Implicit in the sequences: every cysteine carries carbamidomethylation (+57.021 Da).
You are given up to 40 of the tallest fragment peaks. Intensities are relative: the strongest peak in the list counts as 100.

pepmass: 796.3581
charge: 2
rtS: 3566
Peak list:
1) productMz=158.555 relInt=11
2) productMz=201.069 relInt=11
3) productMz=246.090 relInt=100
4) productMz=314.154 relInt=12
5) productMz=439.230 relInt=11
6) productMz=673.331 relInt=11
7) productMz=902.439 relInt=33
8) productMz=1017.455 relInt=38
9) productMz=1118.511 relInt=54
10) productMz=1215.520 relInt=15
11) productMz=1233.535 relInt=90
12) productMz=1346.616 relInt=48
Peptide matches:
  MNIDTDTQYAYTR - confident
Elemental formula: C67H102N18O25S
Calculated monoisotopic mass: 1590.6984 Da
Mass error: +2.0 ppm
Share of listed intensity explained: 92%
Observed mass: 1590.702 Da
Order not shown by the fragments: M1-N2, T7-Q8, Y9-A10, Y11-R13
Peak annotations: 246.090 (b2) | 1233.535 (y10) | 1118.511 (y9) | 1346.616 (y11) | 1017.455 (y8) | 902.439 (y7) | 1215.520 (y10-H2O) | 673.331 (y5) | 439.230 (y3)

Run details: This one is from Microbacterium sp. Sample details: strain: Viu2A. Peptides were generated by digestion with trypsin. The measurements were made on Q Exactive HF.